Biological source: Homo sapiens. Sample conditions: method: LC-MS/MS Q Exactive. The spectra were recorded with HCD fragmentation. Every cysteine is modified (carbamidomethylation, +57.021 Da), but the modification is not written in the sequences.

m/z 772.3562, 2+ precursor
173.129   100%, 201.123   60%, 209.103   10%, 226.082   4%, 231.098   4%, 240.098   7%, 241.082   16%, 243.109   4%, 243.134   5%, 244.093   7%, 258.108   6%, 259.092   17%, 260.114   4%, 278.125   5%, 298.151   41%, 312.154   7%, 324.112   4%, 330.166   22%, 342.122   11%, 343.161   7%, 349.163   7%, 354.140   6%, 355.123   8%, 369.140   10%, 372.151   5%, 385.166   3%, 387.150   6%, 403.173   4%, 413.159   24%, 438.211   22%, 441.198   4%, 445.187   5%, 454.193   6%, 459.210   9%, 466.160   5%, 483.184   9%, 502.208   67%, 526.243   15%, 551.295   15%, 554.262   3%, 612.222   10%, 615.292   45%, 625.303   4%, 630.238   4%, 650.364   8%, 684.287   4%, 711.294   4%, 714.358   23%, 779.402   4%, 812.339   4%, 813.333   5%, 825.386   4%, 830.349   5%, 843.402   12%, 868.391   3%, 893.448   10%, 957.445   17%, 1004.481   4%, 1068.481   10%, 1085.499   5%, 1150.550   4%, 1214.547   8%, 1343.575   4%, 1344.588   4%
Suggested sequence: SLEEQNEVIGM(+15.99)HAA
Estimated probability: 0.99
PTMs: oxidation on M11
Theoretical neutral mass: 1542.6984 Da
Error: -0.4 ppm
Protein's organism: Homo sapiens
Observed mass: 1542.698 Da
Residues whose order the peaks leave open: S1-L2, H12-A14
Assignments:
173.129   100% = a2, 201.123   60% = b2, 209.103   10% = HA internal, 226.082   4% = NE-H2O internal, 231.098   4% = EE-CO internal, 240.098   7% = EQ-H2O internal, 241.082   16% = EE-H2O internal, 243.109   4% = QN internal, 243.134   5% = LE internal, 244.093   7% = NE internal, 258.108   6% = EQ internal, 259.092   17% = EE internal, 260.114   4% = unassigned, 278.125   5% = unassigned, 298.151   41% = y3, 312.154   7% = b3-H2O, 324.112   4% = unassigned, 330.166   22% = b3, 342.122   11% = GM(+15.99)H internal, 343.161   7% = NEV internal, 349.163   7% = unassigned, 354.140   6% = EQN-H2O internal, 355.123   8% = unassigned, 369.140   10% = EEQ-H2O internal, 372.151   5% = EQN internal, 385.166   3% = unassigned, 387.150   6% = EEQ internal, 403.173   4% = unassigned, 413.159   24% = GM(+15.99)HA internal, 438.211   22% = y5-CH4SO, 441.198   4% = b4-H2O, 445.187   5% = y4, 454.193   6% = unassigned, 459.210   9% = b4, 466.160   5% = unassigned, 483.184   9% = unassigned, 502.208   67% = y5, 526.243   15% = unassigned, 551.295   15% = y6-CH4SO, 554.262   3% = unassigned, 612.222   10% = unassigned, 615.292   45% = y6, 625.303   4% = unassigned, 630.238   4% = unassigned, 650.364   8% = y7-CH4SO, 684.287   4% = b6-NH3, 711.294   4% = unassigned, 714.358   23% = y7, 779.402   4% = y8-CH4SO, 812.339   4% = b7-H2O, 813.333   5% = b7-NH3, 825.386   4% = y8-H2O, 830.349   5% = b7, 843.402   12% = y8, 868.391   3% = unassigned, 893.448   10% = y9-CH4SO, 957.445   17% = y9, 1004.481   4% = unassigned, 1068.481   10% = y10-NH3, 1085.499   5% = y10, 1150.550   4% = y11-CH4SO, 1214.547   8% = y11, 1343.575   4% = unassigned, 1344.588   4% = unassigned